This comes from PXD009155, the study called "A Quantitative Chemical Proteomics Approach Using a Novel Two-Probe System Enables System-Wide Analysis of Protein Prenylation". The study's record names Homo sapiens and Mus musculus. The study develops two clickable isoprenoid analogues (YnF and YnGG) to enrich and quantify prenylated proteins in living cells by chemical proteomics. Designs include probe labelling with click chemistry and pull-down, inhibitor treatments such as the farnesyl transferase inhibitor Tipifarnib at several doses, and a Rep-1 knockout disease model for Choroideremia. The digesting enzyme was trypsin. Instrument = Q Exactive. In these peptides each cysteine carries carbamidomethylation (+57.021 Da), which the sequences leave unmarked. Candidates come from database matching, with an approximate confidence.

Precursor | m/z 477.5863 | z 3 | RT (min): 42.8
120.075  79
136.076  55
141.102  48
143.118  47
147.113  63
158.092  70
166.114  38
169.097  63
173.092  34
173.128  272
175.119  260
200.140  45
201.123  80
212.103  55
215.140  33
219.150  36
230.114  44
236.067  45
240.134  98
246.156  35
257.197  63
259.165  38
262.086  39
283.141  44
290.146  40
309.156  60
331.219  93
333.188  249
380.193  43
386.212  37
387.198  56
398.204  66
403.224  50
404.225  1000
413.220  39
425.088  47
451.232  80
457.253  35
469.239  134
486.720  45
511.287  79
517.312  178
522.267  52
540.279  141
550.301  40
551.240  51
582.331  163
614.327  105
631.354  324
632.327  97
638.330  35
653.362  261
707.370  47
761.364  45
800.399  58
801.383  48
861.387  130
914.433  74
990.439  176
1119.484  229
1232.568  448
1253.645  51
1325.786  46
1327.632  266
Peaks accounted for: 175.119 y1, 246.156 y2, 333.188 y3, 404.225 y4, 517.312 y5, 631.354 y6, 511.287 b6, 582.331 b7, 653.362 b8, 800.399 b9, 914.433 b10, 158.092 y1-NH3, 386.212 y4-H2O, 387.198 y4-NH3, 614.327 y6-NH3, 761.364 y7-NH3, 141.102 int. PA-CO, 169.097 int. PA, 212.103 int. AAS-H2O, 230.114 int. AAS, 240.134 int. PAA, 262.086 int. M(ox)N, 398.204 int. PAASA, 469.239 int. PAASAA
Sequences that fit:
#1 IPAASAAAM(ox)NLASAR - 0.99
Mods: oxidation on M9 | Elemental formula: C59H103N19O20S | Precursor error: +1.6 ppm | Matched intensity: 51% | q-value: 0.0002 | Observed mass: 1429.737 Da | Order not fixed by the main ion series: I1-A6